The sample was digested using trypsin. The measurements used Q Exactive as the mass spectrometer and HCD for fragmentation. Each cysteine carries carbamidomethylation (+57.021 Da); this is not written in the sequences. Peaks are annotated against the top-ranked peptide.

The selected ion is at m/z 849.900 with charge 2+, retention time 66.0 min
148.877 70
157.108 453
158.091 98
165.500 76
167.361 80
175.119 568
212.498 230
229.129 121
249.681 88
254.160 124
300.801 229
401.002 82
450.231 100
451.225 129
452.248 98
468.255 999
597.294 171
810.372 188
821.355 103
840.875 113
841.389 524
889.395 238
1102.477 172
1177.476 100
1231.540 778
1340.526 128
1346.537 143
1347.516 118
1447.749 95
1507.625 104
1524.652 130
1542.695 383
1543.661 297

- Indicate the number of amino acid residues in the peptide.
  13 residues long.

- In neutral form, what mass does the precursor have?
  1697.785 Da, found by subtracting 1.00728 from the m/z and multiplying the difference by 2.

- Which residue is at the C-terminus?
  Arginine (R).

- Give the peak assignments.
  - y1 +R, 175.119
- y6, 810.372
- y8 +YE, 1102.477
- y9 +E, 1231.540
- y10 +D, 1346.537
- y12 +PV, 1542.695
- b2 +RP, 254.160
- b4 +VD, 468.255
- b5 +E, 597.294
- b7 +YE, 889.395
- b9 +QC, 1177.476
- b10 +Y, 1340.526
- b12 +LA, 1524.652
- y1-H2O, 157.108
- y1-NH3, 158.091
- y2-NH3, 229.129
- b4-NH3, 451.225
- b12-NH3, 1507.625
- precursor-H2O^2, 840.875
- precursor-NH3^2, 841.389

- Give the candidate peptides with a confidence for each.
  RPVDEYEQCYLAR (prob. 99%)

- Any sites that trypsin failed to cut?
  No.

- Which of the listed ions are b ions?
  b2, b4, b5, b7, b9, b10 and b12.

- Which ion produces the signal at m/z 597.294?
  m/z 597.294, ion b5, the first 5 residues (RPVDE), charge 1+.

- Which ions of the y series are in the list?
  y1, y6, y8, y9, y10 and y12.